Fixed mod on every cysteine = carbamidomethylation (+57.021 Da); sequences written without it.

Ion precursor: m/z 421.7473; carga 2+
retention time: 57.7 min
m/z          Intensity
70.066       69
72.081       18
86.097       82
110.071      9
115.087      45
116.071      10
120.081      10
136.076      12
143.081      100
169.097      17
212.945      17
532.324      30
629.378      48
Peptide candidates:
* AAAPFRLP (firm, 99%)
Modified residues: none
Chemical formula: C40H63N11O9
Precursor error: -1.2 ppm
Intensity explained: 88%
Bond coverage: 4 of 7
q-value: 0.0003
From protein: FAD-dependent oxidoreductase (F6W70_14255, A0AAD3X357)
Position in protein: 354-361
Observed mass: 841.480 Da
Peak labels: 70.066 immonium P, 86.097 immonium L/I, 115.087 a2, 116.071 y1, 120.081 immonium F, 143.081 b2, 169.097 AP internal, 532.324 y4, 629.378 y5

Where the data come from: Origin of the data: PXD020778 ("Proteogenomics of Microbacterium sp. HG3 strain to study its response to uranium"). Sample from Microbacterium sp. Sample conditions: strain: HG3. The enzyme used for digestion was trypsin. Run on Q Exactive HF.